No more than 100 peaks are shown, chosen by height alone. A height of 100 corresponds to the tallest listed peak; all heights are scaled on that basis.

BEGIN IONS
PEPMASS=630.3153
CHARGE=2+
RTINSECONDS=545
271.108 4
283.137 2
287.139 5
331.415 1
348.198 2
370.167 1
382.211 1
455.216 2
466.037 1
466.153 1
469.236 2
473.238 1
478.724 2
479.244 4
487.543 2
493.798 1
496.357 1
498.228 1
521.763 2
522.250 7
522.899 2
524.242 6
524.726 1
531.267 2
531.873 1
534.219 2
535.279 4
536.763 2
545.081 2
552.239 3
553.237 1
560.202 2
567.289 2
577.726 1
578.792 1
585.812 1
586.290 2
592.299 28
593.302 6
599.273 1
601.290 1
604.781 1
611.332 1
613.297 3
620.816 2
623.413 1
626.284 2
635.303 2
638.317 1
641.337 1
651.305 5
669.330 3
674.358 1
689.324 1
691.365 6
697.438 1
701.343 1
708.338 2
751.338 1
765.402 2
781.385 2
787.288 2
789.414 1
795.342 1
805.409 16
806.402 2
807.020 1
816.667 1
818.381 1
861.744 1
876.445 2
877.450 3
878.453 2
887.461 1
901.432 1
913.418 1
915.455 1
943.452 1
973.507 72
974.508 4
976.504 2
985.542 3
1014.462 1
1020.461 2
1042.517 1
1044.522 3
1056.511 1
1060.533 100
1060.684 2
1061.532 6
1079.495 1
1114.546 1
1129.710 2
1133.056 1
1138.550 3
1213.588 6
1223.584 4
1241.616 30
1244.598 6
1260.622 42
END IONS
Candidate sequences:
  AQSPANVGSTTAR (0.99)
PTMs: none; Monoisotopic mass: 1258.6266 Da; Error: -8.4 ppm; Explained intensity: 58%; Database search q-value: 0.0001; From protein: Protein transport protein Sec61 subunit beta (PDIGIT_LOCUS10502, A0A9W4UK12); Protein positions: 6-18; Species: Periconia digitata; Residues whose order the peaks leave open: A1-Q2, S9-T10, A12-R13
Assignments: y5 at 535.279, y6 at 592.299, y7 at 691.365, y8 at 805.409, y9 at 876.445, y10 at 973.507, y11 at 1060.533, b3 at 287.139, b5 at 455.216, b10 at 913.418, b11 at 1014.462, y11-H2O at 1042.517, y11-H2O^2 at 521.763, y11-NH3^2 at 522.250, y12-NH3^2 at 586.290, b6-NH3 at 552.239, b7-NH3 at 651.305, b8-NH3 at 708.338, b9-NH3 at 795.342, int. PAN at 283.137, int. SPAN at 370.167, b6-NH3 isotope at 553.237, y6 isotope at 593.302, y10 isotope at 974.508, y11 isotope at 1061.532

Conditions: Source species: Periconia digitata. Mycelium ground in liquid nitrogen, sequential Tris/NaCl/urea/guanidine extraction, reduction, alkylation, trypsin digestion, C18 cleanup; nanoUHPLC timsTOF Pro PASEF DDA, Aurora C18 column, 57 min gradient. Recorded for this sample: strain: Y3 (CNCM I-4278); material: mycelium. The digesting enzyme was trypsin. The spectra were recorded on timsTOF Pro.